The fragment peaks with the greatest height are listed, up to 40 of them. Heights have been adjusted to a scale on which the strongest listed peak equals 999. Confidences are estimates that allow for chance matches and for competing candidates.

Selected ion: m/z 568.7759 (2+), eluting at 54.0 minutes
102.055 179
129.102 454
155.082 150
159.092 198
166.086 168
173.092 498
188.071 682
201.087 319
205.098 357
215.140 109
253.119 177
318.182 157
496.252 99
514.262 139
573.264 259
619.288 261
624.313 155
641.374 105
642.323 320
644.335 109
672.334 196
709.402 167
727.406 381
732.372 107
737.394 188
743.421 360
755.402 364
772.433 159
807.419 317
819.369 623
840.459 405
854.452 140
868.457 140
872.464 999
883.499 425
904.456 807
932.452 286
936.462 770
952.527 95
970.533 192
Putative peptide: AEESRVM(ox)LW
Conf.: 0.99
Modifications: oxidation on M7
Monoisotopic mass: 1135.5332 Da
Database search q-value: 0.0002
From protein: Oxysterol-binding protein 1 (OSBP, P22059)
Organism: Homo sapiens
Measured neutral mass: 1135.537 Da
Identified fragments: 205.098: y1, 318.182: y2, 807.419: y6, 936.462: y7, 201.087: b2, 573.264: b5, 672.334: b6, 819.369: b7, 932.452: b8, 743.421: y6-CH4SO, 872.464: y7-CH4SO, 868.457: b8-CH4SO, 173.092: a2, 644.335: a6, 904.456: a8, 102.055: imm E, 159.092: imm W

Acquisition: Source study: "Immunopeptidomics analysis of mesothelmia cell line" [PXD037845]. Taxon: Homo sapiens. Digestion: none; peptides measured without protease treatment. MS/MS acquired on Orbitrap Fusion.